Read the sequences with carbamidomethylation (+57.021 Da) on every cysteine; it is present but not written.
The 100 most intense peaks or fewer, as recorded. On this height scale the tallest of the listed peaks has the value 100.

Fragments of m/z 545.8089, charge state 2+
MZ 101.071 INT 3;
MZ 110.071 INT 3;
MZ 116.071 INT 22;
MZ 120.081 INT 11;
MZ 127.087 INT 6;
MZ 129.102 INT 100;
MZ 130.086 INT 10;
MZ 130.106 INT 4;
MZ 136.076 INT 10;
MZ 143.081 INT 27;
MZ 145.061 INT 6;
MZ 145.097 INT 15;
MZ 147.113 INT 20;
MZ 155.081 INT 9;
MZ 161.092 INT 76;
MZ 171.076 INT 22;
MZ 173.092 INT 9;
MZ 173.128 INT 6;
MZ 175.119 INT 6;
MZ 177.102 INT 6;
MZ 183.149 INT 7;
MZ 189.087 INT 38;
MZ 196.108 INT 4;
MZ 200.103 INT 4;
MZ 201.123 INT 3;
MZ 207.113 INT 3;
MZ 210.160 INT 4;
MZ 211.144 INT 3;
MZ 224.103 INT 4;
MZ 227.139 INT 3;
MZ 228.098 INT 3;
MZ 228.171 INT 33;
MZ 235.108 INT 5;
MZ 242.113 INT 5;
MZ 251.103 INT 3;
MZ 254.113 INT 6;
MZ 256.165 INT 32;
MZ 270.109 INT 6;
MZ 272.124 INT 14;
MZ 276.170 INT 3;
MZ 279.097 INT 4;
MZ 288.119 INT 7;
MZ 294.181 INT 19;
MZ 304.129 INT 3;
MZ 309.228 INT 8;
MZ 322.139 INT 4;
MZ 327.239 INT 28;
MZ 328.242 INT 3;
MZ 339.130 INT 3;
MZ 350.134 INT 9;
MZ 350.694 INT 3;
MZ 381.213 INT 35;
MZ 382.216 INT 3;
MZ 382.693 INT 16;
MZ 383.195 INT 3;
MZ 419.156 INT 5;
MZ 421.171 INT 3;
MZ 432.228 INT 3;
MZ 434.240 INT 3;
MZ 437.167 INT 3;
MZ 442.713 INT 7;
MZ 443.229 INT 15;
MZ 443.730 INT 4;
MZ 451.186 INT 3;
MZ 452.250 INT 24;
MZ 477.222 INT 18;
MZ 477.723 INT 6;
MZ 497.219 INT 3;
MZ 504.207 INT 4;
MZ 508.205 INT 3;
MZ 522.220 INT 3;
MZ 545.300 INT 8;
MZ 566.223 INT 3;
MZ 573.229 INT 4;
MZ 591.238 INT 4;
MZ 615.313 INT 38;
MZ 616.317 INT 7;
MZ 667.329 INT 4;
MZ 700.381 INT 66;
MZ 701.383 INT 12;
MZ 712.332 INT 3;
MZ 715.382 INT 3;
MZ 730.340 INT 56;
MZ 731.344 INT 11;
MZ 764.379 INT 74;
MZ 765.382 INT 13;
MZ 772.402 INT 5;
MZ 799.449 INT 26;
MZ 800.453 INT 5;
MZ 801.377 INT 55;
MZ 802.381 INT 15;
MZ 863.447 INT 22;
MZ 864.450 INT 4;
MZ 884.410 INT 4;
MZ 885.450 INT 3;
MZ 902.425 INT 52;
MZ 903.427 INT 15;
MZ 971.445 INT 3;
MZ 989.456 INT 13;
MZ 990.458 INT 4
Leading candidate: VKVPMM(+15.99)TLR 0.50; VKVPM(+15.99)MTLR 0.45
Positional isomers that this scan does not fully resolve.
Fragment assignments, taking the likeliest candidate: y1+ +R (175.119), y5+ (667.329), y6+ +P (764.379), y6++ (382.693), y7+ +V (863.447), y7++ (432.228), b2+ +VK (228.171), b3+ +V (327.239), y6-CH4SO+ (700.381), y6-CH4SO++ (350.694), y7-CH4SO+ (799.449), b2-H2O+ (210.160), b2-NH3+ (211.144), b3-H2O+ (309.228), b3+ iso1 (328.242), y6++ iso1 (383.195), y6-CH4SO+ iso1 (701.383), y6+ iso1 (765.382), y7-CH4SO+ iso1 (800.453), y7+ iso1 (864.450)
Further peaks fit a co-eluting peptide: TSTADYASFK/2 at m/z 545.75, with y1+ (147.113), b2+ (189.087), y2+ (294.181), y3+ (381.213), y4+ (452.250), y5+ (615.313), y6+ (730.340), y7+ (801.377), y8+ (902.425), y9+ (989.456)

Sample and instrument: For digestion, trypsin was used. The mass spectrometer was Q Exactive HF-X.